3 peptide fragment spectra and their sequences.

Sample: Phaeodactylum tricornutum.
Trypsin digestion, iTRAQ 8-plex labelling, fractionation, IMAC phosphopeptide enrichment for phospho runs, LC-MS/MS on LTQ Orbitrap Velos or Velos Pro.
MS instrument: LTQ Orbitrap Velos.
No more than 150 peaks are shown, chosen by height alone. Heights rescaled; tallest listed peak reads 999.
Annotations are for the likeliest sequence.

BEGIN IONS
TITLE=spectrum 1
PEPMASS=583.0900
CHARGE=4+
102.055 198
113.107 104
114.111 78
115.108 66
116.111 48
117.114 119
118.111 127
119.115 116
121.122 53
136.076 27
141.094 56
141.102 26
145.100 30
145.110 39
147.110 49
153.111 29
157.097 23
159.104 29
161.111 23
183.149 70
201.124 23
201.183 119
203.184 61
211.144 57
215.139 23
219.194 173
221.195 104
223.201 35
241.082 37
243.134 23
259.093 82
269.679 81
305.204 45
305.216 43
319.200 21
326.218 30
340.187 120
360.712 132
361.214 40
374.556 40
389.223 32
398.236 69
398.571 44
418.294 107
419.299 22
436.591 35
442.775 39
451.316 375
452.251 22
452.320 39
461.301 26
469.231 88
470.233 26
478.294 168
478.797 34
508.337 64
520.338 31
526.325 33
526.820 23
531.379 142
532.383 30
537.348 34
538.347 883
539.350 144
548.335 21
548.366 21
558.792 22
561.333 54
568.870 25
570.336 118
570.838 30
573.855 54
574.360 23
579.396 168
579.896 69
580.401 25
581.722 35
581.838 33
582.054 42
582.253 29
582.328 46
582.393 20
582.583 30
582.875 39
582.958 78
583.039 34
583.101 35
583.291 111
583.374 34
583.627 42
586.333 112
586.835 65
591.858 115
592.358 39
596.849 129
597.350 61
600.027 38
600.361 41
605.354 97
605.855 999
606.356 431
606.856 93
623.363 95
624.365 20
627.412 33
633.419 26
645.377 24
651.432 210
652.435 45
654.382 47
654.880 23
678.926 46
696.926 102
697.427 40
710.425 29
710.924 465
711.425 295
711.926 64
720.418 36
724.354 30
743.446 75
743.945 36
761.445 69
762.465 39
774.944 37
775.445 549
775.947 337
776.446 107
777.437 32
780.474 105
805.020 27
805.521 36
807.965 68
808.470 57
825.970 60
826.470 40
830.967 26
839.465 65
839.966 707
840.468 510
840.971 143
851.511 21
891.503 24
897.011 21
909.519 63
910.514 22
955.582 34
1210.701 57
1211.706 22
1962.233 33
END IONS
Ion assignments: 605.855 (b(6)++); 538.347 (y(2)); 839.966 (b(10)++); 775.445 (b(9)++); 840.468 (b(10)++ isotope); 710.924 (b(8)++); 606.356 (b(6)++ isotope); 451.316 (y(1)); 775.947 (b(9)++ isotope); 711.425 (b(8)++ isotope); 651.432 (y(3)); 102.055 (imm(E)); 478.294 (b(3)++); 539.350 (y(2) isotope); 840.971 (b(10)++ 2nd isotope); 596.849 (b(6)-H2O++); 118.111 (reporter); 340.187 (internal-PLE); 117.114 (reporter); 570.336 (b(5)++); 119.115 (reporter); 776.446 (b(9)++ 2nd isotope); 780.474 (y(4)); 113.107 (reporter); 606.856 (b(6)++ 2nd isotope); 469.231 (internal-PLEE); 259.093 (internal-EE); 269.679 (y(2)++); 114.111 (reporter); 183.149 (internal-PL-CO); 115.108 (reporter); 711.926 (b(8)++ 2nd isotope); 909.519 (y(5)); 597.350 (b(6)-H2O++ isotope); 1210.701 (b(6)); 211.144 (internal-PL); 561.333 (b(5)-H2O++); 121.122 (reporter); 116.111 (reporter); 654.382 (b(7)++); 652.435 (y(3) isotope); 305.216 (intact tag); 442.775 (b(2)++); 452.320 (y(1) isotope); 762.465 (y(4)-H2O); 241.082 (internal-EE-H2O); 583.101 (parent++++); 955.582 (b(3)); 478.797 (b(3)++ isotope); 520.338 (y(2)-H2O); 570.838 (b(5)++ isotope); 326.218 (y(3)++); 633.419 (y(3)-H2O); 470.233 (internal-PLEE isotope); 830.967 (b(10)-H2O++); 645.377 (b(7)-H2O++); 891.503 (y(5)-H2O); 215.139 (internal-LE-CO); 654.880 (b(7)++ isotope); 201.124 (internal-LS); 243.134 (internal-LE); 526.820 (b(4)++); 1211.706 (b(6) isotope); 910.514 (y(5) isotope)
Match: (itraq8)-K(itraq8)M(ox)APSAPLEELSK(itraq8) [very high]

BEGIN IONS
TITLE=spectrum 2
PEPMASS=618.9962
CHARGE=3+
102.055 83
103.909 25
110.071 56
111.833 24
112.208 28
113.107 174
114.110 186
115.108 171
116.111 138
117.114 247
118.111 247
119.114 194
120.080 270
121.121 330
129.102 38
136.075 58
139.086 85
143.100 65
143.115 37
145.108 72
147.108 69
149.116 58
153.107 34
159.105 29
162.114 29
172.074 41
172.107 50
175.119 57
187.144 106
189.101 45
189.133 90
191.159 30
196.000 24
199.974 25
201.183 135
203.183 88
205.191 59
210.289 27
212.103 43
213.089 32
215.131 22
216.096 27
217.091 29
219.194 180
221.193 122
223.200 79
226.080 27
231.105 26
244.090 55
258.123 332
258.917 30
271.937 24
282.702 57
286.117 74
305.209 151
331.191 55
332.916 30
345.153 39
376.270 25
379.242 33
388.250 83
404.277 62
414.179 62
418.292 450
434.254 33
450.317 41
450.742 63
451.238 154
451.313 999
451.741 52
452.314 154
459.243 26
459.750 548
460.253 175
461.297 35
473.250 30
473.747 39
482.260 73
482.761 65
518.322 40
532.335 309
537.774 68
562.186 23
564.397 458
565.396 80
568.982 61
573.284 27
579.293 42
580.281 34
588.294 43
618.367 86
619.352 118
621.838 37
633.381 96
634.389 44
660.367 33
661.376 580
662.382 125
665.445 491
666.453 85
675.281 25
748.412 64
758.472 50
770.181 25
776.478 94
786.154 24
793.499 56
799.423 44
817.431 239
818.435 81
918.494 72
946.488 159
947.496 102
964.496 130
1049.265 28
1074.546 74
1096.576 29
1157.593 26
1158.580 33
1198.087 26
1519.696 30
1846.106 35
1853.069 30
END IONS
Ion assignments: 451.313 (y(1)); 661.376 (b(3)); 665.445 (y(3)); 564.397 (y(2)); 418.292 (b(1)); 121.121 (reporter); 532.335 (b(2)); 117.114 (reporter); 118.111 (reporter); 817.431 (b(5)-H3PO4); 119.114 (reporter); 114.110 (reporter); 113.107 (reporter); 115.108 (reporter); 452.314 (y(1) isotope); 305.209 (intact tag); 116.111 (reporter); 964.496 (b(6)-H3PO4); 662.382 (b(3) isotope); 633.381 (a(3)); 776.478 (y(4)-NH3); 666.453 (y(3) isotope); 388.250 (y(4)-H2O++); 102.055 (imm(E)); 818.435 (b(5)-H3PO4 isotope); 565.396 (y(2) isotope); 748.412 (b(4)); 282.702 (y(2)++); 793.499 (y(4)); 244.090 (internal-NE); 634.389 (a(3) isotope); 226.080 (internal-NE-H2O); 216.096 (internal-NE-CO)
Match: (itraq8)-INESS(ph)FQTLK(itraq8) [high]

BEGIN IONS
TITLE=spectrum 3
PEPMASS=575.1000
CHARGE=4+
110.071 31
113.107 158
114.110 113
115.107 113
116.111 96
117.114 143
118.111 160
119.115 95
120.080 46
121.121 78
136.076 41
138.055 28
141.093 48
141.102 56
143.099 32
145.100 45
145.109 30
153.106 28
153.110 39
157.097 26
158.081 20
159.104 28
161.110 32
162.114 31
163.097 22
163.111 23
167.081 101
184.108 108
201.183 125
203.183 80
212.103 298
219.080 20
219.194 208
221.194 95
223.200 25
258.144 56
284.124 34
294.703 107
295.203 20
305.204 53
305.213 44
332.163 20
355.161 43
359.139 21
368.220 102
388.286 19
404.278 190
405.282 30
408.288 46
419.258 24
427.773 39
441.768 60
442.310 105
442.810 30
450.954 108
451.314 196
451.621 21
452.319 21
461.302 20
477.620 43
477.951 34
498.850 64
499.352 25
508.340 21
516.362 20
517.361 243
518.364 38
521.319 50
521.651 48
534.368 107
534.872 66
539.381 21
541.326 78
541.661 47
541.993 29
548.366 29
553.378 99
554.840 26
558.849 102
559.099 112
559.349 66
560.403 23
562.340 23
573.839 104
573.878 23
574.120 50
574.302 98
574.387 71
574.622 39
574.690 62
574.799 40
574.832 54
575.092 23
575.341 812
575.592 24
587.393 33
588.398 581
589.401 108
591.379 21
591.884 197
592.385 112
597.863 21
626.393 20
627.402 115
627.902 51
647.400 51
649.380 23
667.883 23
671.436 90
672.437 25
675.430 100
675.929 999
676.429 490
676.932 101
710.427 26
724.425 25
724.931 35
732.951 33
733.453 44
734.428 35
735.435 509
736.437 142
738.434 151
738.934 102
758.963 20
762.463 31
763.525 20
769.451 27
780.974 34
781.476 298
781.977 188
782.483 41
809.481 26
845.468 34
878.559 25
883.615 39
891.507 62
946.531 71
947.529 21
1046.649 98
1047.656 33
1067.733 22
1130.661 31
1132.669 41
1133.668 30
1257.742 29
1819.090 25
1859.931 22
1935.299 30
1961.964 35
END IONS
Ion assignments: 675.929 (y(7)++); 588.398 (b(3)); 735.435 (b(4)); 676.429 (y(7)++ isotope); 781.476 (y(9)++); 212.103 (internal-PN); 517.361 (b(2)); 591.884 (y(5)++); 451.314 (y(1)); 404.278 (b(1)); 781.977 (y(9)++ isotope); 118.111 (reporter); 113.107 (reporter); 117.114 (reporter); 736.437 (b(4) isotope); 627.402 (y(6)++); 114.110 (reporter); 115.107 (reporter); 559.099 (parent-CH4SO++++ isotope); 592.385 (y(5)++ isotope); 184.108 (internal-PN-CO); 589.401 (b(3) isotope); 450.954 (y(7)+++); 534.368 (y(4)++); 442.310 (y(2)++); 558.849 (parent-CH4SO++++); 676.932 (y(7)++ 2nd isotope); 116.111 (reporter); 119.115 (reporter); 671.436 (b(4)-CH4SO); 121.121 (reporter); 946.531 (b(6)); 534.872 (y(4)++ isotope); 559.349 (parent-CH4SO++++ 2nd isotope); 498.850 (y(3)++); 627.902 (y(6)++ isotope); 521.319 (y(9)+++); 521.651 (y(9)+++ isotope); 733.453 (y(8)++ isotope); 305.213 (intact tag); 355.161 (internal-PADA); 782.483 (y(9)++ 2nd isotope); 883.615 (y(2)); 518.364 (b(2) isotope); 284.124 (internal-PAD); 732.951 (y(8)++); 442.810 (y(2)++ isotope); 405.282 (b(1) isotope); 672.437 (b(4)-CH4SO isotope); 499.352 (y(3)++ isotope); 560.403 (a(3)); 1067.733 (y(4)); 452.319 (y(1) isotope); 359.139 (internal-M(ox)PN); 947.529 (b(6) isotope); 219.080 (internal-AM(ox)); 332.163 (internal-LAM(ox))
Match: (itraq8)-VLAM(ox)PNPADAIK(itraq8)K(itraq8) isolated at M+1 [very high]